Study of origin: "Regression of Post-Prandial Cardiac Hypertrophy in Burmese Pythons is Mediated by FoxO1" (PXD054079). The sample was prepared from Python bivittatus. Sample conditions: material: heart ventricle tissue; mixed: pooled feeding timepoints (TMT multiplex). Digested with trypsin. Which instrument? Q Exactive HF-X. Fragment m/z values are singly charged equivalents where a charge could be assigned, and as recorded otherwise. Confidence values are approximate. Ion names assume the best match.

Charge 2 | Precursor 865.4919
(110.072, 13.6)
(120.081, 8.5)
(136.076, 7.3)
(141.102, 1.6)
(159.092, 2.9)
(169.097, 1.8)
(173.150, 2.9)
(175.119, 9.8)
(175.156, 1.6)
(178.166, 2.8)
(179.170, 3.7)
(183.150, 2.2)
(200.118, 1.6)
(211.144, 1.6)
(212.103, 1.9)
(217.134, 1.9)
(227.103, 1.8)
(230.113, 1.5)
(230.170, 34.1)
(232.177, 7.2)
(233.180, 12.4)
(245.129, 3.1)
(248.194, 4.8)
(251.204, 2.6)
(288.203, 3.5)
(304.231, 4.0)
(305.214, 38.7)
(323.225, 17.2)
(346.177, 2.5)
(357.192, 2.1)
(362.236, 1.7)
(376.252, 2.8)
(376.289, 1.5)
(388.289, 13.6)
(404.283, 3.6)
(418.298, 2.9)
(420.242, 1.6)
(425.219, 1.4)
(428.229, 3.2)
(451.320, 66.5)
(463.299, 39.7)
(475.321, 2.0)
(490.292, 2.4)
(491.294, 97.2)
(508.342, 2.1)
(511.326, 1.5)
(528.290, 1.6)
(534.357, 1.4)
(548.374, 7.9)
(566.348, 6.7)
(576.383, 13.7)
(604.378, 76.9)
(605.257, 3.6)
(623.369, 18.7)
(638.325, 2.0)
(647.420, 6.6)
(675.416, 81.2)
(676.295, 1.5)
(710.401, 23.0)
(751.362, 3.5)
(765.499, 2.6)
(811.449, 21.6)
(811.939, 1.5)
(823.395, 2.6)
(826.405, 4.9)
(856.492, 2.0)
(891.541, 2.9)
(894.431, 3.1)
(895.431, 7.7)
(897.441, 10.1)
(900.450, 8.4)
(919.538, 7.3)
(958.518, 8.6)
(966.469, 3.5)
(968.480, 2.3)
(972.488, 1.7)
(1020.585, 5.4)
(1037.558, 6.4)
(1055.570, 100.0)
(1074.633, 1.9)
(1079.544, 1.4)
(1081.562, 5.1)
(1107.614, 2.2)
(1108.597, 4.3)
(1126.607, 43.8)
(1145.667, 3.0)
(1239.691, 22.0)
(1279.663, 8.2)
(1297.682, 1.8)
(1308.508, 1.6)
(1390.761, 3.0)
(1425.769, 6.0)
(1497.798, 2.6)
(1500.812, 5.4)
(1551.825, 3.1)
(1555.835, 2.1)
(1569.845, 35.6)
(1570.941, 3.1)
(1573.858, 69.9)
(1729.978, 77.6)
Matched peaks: 120.081 -> imm. F | 141.102 -> int AP-CO | 159.092 -> imm. W | 169.097 -> int AP | 217.134 -> int PF-CO | 245.129 -> int PF | 305.214 -> whole tag | 346.177 -> int PFT | 451.320 -> y1 | 463.299 -> a1 | 491.294 -> b1 | 528.290 -> y7 2+ | 566.348 -> y2 | 576.383 -> a2 | 604.378 -> b2 | 605.257 -> int PFTSGD | 623.369 -> y3 | 647.420 -> a3 | 675.416 -> b3 | 710.401 -> y4 | 811.449 -> y5 | 856.492 -> precursor-H2O 2+ | 891.541 -> a5 | 919.538 -> b5 | 958.518 -> y6 | 1020.585 -> b6 | 1037.558 -> y7-H2O | 1055.570 -> y7 | 1107.614 -> b7 | 1108.597 -> y8-H2O | 1126.607 -> y8 | 1239.691 -> y9 | 1279.663 -> b9 | 1729.978 -> precursor
Peptide: [TMTpro]-WIAPFTSGDK[TMTpro]
Estimated probability: 99%
Bonds covered: 9 of 9 | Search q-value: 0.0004 | Residues the ladder does not order: none